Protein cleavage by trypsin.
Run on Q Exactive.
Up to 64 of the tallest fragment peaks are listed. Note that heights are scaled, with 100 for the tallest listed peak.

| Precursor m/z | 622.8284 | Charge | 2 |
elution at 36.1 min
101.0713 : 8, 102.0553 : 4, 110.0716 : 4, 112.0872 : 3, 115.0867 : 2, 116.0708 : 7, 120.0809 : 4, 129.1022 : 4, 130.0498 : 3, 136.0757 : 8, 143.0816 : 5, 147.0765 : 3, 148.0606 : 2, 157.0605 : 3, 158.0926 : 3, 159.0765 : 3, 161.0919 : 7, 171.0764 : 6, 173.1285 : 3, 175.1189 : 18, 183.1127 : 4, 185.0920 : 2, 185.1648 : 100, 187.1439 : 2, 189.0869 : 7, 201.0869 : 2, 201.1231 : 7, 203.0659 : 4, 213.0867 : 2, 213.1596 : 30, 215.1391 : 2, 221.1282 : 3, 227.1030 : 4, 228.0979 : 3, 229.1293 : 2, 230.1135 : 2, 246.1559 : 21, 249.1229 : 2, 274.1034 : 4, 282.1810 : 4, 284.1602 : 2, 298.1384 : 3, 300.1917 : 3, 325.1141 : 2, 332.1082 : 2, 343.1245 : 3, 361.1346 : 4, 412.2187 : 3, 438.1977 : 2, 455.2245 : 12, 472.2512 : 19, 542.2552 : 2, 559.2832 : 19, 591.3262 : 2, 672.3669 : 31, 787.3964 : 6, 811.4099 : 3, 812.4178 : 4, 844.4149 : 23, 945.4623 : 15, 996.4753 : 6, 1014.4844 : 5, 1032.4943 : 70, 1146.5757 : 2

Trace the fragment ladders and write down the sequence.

The precursor at m/z 622.8284 with charge 2+ has a neutral mass of 1243.642 Da.

With water plus a proton (19.018) as the starting point, the y ladder from the C-terminus reads:
y1 175.1189: +156.1011 = R
y2 246.1559: +71.0370 = A
y4 472.2512: +226.0953 = a gap, perhaps E + P
y5 559.2832: +87.0320 = S
y6 672.3669: +113.0837 = L/I
y7 787.3964: +115.0295 = D
y8 844.4149: +57.0185 = G
y9 945.4623: +101.0474 = T
y10 1032.4943: +87.0320 = S
Step from the final y ion to the whole peptide (MH+): 212.16 = a gap, perhaps L/I + V

b-ion series, N-terminus onward, starting at 1.007 (a proton):
b2 213.1596: +212.1523 = a gap, perhaps L/I + V
b3 300.1917: +87.0321 = S

These steps get as far as <gap 212.1523>STGDLS<gap 226.0953>AR, leaving the gaps open. Leu and Ile weigh the same, so both are written L.

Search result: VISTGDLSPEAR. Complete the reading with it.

212.1523: VI, 212.152 by calculation
226.0953: PE, 226.095 by calculation
Peptide mass: 1243.641 Da (calculated).

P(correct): 99%
Peak assignments: y1 175.1189, y2 246.1559, y4 472.2512, y5 559.2832, y6 672.3669, y7 787.3964, y8 844.4149, y9 945.4623, y10 1032.4943, b2 213.1596, b3 300.1917, y1-NH3 158.0926, y2-NH3 229.1293, y4-NH3 455.2245, y5-NH3 542.2552, y10-H2O 1014.4844, b3-H2O 282.1810, a2 185.1648, int(TG) 159.0765, int(ST-CO) 161.0919, int(ST-H2O) 171.0764, int(IS-CO) 173.1285, int(IS-H2O) 183.1127, int(SP) 185.0920, int(ST) 189.0869, int(EA) 201.0869, int(IS) 201.1231, int(PE) 227.1030, int(TGD) 274.1034, int(PEA) 298.1384, int(STGD) 361.1346, Imm-E 102.0553, Imm-R-NH3 112.0872